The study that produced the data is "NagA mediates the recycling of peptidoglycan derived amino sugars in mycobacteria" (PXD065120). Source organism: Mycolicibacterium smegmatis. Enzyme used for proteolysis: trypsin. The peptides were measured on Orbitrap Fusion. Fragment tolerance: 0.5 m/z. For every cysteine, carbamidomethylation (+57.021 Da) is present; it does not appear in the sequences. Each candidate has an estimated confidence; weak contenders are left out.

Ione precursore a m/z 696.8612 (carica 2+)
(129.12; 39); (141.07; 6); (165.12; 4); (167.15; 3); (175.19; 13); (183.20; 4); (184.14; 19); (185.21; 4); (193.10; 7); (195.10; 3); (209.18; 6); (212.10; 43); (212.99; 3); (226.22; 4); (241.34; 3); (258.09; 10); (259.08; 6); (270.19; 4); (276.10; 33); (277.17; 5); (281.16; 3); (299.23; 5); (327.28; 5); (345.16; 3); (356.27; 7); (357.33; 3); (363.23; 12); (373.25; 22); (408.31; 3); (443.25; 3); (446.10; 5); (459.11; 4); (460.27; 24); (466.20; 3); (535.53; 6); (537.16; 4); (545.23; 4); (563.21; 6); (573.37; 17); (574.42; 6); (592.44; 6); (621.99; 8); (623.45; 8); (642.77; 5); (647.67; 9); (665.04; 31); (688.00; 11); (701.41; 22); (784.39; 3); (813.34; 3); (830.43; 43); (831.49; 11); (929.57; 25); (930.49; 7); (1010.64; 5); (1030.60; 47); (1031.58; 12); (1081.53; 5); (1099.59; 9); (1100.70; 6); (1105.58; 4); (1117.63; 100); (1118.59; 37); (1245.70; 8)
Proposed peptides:
1. M(ox)KSTVEQLSPTR 99%
PTMs: oxidation on M1
Precursor mass error: -0.0 ppm
Matched intensity: 63%
Bonds covered: 10 of 11
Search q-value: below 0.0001
Neutral mass: 1391.708 Da
Order taken from the database: P10-T11
Assignments: {"y10": 1117.63, "y9": 1030.60, "y7": 830.43, "y10 M+1": 1118.59, "y2 or b2": 276.10, "y8": 929.57, "y4": 460.27, "y6": 701.41, "y3": 373.25, "y5": 573.37, "y1": 175.19, "b3": 363.23, "y9 M+1": 1031.58, "y7 M+1": 831.49, "parent-H2O^2": 688.00, "b2-H2O or y2-H2O": 258.09, "b10-H2O or y10-H2O": 1099.59, "y11^2": 623.45, "y11": 1245.70, "y3-NH3": 356.27, "y8 M+1": 930.49, "y5 M+1": 574.42, "b5": 563.21, "b5-H2O": 545.23, "b3-H2O": 345.16, "y4-NH3": 443.25}